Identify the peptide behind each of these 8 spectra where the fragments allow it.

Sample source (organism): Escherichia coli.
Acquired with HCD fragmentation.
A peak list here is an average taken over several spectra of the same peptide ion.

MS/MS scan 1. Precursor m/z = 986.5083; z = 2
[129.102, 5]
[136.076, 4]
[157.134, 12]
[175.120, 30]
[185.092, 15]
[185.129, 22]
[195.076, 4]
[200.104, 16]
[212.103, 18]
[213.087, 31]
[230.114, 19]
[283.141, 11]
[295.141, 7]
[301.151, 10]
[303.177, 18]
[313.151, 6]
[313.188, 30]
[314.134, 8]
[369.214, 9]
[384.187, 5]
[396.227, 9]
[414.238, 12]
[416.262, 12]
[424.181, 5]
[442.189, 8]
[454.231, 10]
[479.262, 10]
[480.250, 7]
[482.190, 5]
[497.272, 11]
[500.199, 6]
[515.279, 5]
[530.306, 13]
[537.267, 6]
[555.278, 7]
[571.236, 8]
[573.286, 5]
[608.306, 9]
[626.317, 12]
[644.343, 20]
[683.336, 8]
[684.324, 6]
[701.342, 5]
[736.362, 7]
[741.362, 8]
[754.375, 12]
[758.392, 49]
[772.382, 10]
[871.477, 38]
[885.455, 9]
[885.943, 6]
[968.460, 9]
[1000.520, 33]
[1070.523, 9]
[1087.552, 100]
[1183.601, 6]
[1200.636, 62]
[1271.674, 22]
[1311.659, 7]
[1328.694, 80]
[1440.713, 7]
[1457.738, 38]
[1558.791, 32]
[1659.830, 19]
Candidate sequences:
#1 LAQTTEGALSEINNNLQR, high
PTMs: none
Molecular formula: C81H138N26O31
Order not fixed by the main ion series: L1-A2, E6-G7
Fragment annotation:
157.134 → a2
175.120 → y1
185.129 → b2
200.104 → int AQ
212.103 → int QT-H2O
230.114 → int QT
283.141 → int AQT-H2O
301.151 → int AQT
303.177 → y2
313.188 → b3
396.227 → b4-H2O
414.238 → b4
416.262 → y3
497.272 → b5-H2O
515.279 → b5
530.306 → y4
626.317 → b6-H2O
683.336 → b7-H2O
684.324 → b7-NH3
701.342 → b7
741.362 → y6-NH3
754.375 → b8-H2O
758.392 → y6
772.382 → b8
871.477 → y7
885.943 → y16-NH3 2+
1000.520 → y8
1070.523 → y9-NH3
1087.552 → y9
1183.601 → y10-NH3
1200.636 → y10
1271.674 → y11
1440.713 → y13-NH3
1457.738 → y13
1558.791 → y14
1659.830 → y15

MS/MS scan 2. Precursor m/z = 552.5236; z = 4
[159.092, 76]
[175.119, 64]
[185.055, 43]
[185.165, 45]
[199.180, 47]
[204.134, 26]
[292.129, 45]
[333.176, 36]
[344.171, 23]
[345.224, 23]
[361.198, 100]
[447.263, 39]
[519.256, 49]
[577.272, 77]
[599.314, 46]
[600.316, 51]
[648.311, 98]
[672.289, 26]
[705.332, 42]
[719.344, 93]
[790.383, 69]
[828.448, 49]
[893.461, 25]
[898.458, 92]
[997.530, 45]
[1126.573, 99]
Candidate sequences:
#1 LLDRVDADVEYQAAASEWR, high
PTMs: none
Molecular formula: C96H147N27O33
Order not fixed by the main ion series: L1-D8, Y11-Q12, S16-E17
Fragment annotation:
159.092 → imm. W
175.119 → y1
199.180 → a2
292.129 → int YQ
344.171 → y2-NH3
361.198 → y2
577.272 → y4
648.311 → y5
719.344 → y6
790.383 → y7
898.458 → b8
997.530 → b9
1126.573 → b10

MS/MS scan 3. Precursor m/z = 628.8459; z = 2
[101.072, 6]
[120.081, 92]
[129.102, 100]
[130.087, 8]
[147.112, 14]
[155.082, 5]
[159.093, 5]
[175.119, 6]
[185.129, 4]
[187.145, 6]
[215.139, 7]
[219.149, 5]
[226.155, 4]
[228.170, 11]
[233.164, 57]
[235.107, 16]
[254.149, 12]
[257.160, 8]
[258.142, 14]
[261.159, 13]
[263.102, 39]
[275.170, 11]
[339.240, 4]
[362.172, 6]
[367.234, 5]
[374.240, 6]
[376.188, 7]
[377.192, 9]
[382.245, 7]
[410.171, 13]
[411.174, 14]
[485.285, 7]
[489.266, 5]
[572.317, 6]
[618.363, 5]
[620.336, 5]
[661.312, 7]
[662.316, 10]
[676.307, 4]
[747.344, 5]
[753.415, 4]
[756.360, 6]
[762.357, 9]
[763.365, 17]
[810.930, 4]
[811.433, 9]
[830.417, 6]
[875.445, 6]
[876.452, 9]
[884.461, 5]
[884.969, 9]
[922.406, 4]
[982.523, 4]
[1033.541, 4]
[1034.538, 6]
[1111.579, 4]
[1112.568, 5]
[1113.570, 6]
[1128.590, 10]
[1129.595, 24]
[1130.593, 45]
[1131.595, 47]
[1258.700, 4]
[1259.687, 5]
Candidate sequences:
#1 KPGVITGDDVQK, fairly high
PTMs: none
Molecular formula: C54H93N15O19
Order not fixed by the main ion series: G3-V4, G7-D8
Fragment annotation:
101.072 → imm. Q
129.102 → y1-H2O
130.087 → y1-NH3
147.112 → y1
226.155 → b2
257.160 → y2-H2O
258.142 → y2-NH3
275.170 → y2
374.240 → y3
382.245 → b4
489.266 → y4
620.336 → parent-NH3 2+
661.312 → y6
762.357 → y7
875.445 → y8
982.523 → b10
1128.590 → y11

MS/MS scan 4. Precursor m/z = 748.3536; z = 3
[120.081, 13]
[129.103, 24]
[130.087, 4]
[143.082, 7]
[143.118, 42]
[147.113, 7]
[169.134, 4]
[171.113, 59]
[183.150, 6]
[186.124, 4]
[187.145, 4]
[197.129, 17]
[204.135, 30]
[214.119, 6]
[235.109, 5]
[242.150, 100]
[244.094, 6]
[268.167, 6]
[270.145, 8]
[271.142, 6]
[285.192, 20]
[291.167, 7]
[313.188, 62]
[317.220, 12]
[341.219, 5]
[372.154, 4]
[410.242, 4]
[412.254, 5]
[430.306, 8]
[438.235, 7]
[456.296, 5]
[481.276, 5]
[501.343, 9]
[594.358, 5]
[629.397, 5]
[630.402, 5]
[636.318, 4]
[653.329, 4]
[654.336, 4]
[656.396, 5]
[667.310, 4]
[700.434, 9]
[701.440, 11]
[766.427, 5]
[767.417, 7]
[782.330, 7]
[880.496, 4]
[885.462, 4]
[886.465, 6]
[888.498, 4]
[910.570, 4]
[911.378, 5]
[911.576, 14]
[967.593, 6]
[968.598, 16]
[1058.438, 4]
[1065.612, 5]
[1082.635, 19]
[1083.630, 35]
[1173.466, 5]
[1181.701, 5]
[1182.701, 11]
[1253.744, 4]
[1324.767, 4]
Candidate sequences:
#1 KITIEANQTADFEDNDFSGK, fairly high
PTMs: none
Molecular formula: C96H147N25O37
Order not fixed by the main ion series: K1-A6, N7-A10, N15-D16
Fragment annotation:
120.081 → imm. F
129.103 → y1-H2O
130.087 → y1-NH3
147.113 → y1
186.124 → y2-H2O
204.135 → y2
291.167 → y3
438.235 → y4
656.396 → b6
667.310 → y6
782.330 → y7
880.496 → b8-H2O
911.378 → y8
1058.438 → y9
1173.466 → y10

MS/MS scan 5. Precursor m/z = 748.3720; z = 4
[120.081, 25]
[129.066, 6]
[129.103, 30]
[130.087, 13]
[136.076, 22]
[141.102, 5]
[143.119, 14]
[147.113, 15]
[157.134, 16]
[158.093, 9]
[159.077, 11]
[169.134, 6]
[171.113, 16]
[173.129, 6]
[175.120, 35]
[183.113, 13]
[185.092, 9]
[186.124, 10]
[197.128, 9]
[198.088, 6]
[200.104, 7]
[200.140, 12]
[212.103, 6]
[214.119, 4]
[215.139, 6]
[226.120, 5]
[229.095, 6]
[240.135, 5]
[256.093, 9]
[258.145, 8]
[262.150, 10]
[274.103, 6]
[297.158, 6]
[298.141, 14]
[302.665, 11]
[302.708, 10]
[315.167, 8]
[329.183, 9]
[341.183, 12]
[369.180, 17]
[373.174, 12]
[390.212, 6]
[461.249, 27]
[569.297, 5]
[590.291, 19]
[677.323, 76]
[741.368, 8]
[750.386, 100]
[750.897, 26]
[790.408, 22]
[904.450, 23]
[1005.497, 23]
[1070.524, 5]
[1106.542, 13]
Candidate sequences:
#1 LGAVQN(deam)RLDSAVTN(deam)LN(deam)NTTTNLSEAQSR, very low
#2 LGAVQNRLDSAVTN(deam)LN(deam)N(deam)TTTNLSEAQSR, very low
#3 LGAVQN(deam)RLDSAVTN(deam)LNN(deam)TTTNLSEAQSR, very low
#4 LGAVQN(deam)RLDSAVTNLN(deam)N(deam)TTTNLSEAQSR, very low
The doubt is over which residue is modified.
Fragment annotation, taking the likeliest candidate:
143.119 → a2
158.093 → y1-NH3
171.113 → b2
175.120 → y1
240.135 → int SAV-H2O
256.093 → int DSA-H2O
258.145 → int SAV
262.150 → y2
274.103 → int DSA
297.158 → int NLS-H2O
315.167 → int NLS
329.183 → int TNL
373.174 → int DSAV
390.212 → y3
461.249 → y4
590.291 → y5
677.323 → y6
790.408 → y7
904.450 → y8
1005.497 → y9
1106.542 → y10

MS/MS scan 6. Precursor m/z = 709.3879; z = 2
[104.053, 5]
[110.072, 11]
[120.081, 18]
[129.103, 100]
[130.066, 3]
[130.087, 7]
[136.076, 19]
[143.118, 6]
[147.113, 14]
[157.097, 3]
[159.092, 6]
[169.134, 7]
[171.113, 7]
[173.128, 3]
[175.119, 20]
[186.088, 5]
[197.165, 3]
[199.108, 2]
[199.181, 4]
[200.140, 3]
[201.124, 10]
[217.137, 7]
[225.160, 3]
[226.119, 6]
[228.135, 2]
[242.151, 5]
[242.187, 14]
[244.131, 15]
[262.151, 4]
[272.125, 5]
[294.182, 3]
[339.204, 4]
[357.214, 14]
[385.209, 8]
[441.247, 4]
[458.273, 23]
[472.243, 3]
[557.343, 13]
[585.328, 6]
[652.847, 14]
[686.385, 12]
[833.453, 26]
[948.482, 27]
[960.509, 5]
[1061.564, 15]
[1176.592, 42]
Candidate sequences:
#1 LKDLDFEVPVSR, high
PTMs: none
Molecular formula: C64H104N16O20
Order not fixed by the main ion series: P9-V10
Fragment annotation:
120.081 → imm. F
175.119 → y1
225.160 → b2-NH3
242.187 → b2
244.131 → int KD
262.151 → y2
339.204 → b3-H2O
357.214 → b3
441.247 → y4-NH3
458.273 → y4
472.243 → b8-NH3 2+
557.343 → y5
585.328 → b5
652.847 → y11 2+
686.385 → y6
833.453 → y7
948.482 → y8
960.509 → b8
1061.564 → y9
1176.592 → y10

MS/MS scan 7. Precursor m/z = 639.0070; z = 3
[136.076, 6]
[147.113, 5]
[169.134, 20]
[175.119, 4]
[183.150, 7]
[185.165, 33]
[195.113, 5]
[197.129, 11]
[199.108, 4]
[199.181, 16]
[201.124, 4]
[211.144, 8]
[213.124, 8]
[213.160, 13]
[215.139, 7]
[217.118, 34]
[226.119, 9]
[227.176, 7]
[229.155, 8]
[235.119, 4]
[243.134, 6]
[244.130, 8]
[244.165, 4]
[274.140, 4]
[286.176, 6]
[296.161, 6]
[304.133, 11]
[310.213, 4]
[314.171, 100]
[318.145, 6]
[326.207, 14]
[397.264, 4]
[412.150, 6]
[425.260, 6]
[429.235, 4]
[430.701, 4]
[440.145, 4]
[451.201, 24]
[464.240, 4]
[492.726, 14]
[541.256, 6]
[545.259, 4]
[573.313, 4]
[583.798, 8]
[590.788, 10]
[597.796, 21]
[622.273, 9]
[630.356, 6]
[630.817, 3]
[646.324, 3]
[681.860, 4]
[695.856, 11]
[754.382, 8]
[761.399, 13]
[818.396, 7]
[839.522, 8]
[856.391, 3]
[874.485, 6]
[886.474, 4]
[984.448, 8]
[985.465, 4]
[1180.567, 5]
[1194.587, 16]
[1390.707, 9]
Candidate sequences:
#1 LITATQNGNQLMQQNIK, fairly high
PTMs: none
Molecular formula: C80H139N25O27S
Order not fixed by the main ion series: T3-Q10, Q13-I16
Fragment annotation:
147.113 → y1
199.181 → a2
227.176 → b2
310.213 → b3-H2O
429.235 → y7-NH3 2+
630.356 → y5
761.399 → y6
874.485 → y7

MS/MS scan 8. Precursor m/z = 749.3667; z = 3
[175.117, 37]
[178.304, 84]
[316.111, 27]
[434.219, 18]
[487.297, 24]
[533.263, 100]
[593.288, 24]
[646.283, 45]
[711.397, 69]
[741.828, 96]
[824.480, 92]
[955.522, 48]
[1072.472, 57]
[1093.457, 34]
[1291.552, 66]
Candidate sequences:
#1 KGVTPDIIMPTGNEETETGEK, fairly high
PTMs: none
Molecular formula: C94H156N24O37S
Order not fixed by the main ion series: K1-I7, P10-T11, G12-E17, T18-K21
Fragment annotation:
434.219 → y4
646.283 → y12 2+
711.397 → b7
824.480 → b8
955.522 → b9
1093.457 → y10
1291.552 → y12